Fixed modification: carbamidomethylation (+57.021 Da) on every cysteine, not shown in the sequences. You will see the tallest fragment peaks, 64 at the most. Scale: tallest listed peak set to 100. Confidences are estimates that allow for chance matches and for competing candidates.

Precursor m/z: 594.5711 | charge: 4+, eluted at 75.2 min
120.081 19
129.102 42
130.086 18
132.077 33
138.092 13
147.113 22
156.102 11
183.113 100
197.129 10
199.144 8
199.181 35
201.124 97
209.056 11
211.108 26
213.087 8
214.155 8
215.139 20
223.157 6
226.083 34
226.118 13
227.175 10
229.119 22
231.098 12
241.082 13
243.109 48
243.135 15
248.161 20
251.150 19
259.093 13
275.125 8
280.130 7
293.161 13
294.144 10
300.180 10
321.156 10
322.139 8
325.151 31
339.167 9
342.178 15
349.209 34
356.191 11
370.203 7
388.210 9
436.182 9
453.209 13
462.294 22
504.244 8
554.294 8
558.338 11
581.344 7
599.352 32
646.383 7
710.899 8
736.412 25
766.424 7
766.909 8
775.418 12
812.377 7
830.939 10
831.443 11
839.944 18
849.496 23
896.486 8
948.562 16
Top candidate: EVNQLIEEETNKVLHHLTTK [firm]
Modifications: none
Chemical formula: C103H171N29O35
Calculated mass: 2374.2492 Da
Error: +2.5 ppm
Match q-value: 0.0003
Precursor neutral mass: 2374.255 Da
Identified fragments:
129.10	y1-H2O
130.09	y1-NH3
147.11	y1
197.13	LT-H2O internal
199.18	LI-CO internal
201.12	a2
211.11	b2-H2O
213.09	ET-H2O internal
215.14	LT internal
223.16	LH-CO internal
227.18	LI internal
229.12	b2
231.10	ET internal
241.08	EE-H2O internal
243.11	NQ internal
243.14	IE internal
248.16	y2
251.15	LH internal
259.09	EE internal
275.13	HH internal
300.18	y5 2+
325.15	b3-H2O
342.18	VNQ internal
349.21	y3
356.19	NQL internal
388.21	LHH internal
453.21	b4-H2O
462.29	y4
581.34	y5-H2O
599.35	y5
646.38	y11 2+
710.90	y12 2+
736.41	y6
766.42	y13-H2O 2+
766.91	y13-NH3 2+
775.42	y13 2+
830.94	y14-H2O 2+
831.44	y14-H2O 2+ isotope
839.94	y14 2+
849.50	y7
896.49	y15 2+
948.56	y8

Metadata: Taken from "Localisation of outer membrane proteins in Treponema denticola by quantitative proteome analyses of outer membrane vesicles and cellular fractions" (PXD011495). This sample is of Treponema denticola ATCC 35405 origin. SDS-PAGE for 6 min, in-gel trypsin digestion, Orbitrap (Q Exactive) LC-MS/MS, label-free quantification with MaxQuant. The digest was prepared with trypsin. Acquired on Q Exactive with HCD.